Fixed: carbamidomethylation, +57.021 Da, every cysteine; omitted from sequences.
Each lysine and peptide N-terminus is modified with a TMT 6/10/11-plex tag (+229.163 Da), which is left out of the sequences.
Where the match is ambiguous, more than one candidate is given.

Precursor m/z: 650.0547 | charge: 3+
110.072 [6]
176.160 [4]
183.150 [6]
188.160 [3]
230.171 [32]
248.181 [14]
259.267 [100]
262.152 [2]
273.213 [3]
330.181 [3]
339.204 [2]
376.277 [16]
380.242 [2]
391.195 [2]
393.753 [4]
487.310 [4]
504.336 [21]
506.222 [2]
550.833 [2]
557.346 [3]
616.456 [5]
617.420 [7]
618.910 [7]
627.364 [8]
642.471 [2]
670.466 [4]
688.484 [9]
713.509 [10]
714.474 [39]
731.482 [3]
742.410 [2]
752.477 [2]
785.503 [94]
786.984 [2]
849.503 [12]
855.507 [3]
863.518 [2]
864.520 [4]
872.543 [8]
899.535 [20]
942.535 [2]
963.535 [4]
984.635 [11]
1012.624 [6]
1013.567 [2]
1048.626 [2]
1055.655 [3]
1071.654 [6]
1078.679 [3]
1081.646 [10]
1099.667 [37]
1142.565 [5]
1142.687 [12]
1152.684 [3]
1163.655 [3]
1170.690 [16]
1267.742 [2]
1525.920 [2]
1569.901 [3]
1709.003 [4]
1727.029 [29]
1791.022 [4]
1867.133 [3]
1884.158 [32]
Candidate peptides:
1. M(ox)KDNISAPIQK - very strong, 99%
Molecular formula: C77[13C]12H153N18[15N]3O24S | Calculated mass: 1947.1432 Da | Backbone bonds with an ion: 8 of 10 | Observed mass: 1947.142 Da | Order taken from the database: M1-D3
Assigned peaks: y4 714.474 | y8 1099.667 | intact tag 230.171 | y2 504.336 | b4-64 899.535 | b7-64 1170.690 | y1 376.277 | y6 872.543 | y3 617.420 | b5-64 1012.624 | b4 963.535 | y2-17 487.310 | b2-64 670.466 | b6 1163.655 | internal-PIQ 339.204 | b8-64 1267.742

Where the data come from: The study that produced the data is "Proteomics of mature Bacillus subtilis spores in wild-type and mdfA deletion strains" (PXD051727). The specimen is from Bacillus subtilis PY79. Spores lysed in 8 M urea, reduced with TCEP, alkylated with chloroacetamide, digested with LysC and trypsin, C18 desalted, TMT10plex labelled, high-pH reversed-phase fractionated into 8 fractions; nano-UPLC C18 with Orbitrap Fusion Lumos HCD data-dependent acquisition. Experimental condition: strain: PY79; material: mature spores; extract: high pH reversed-phase peptide fraction; fraction: 6. Enzymatic digestion was performed using trypsin.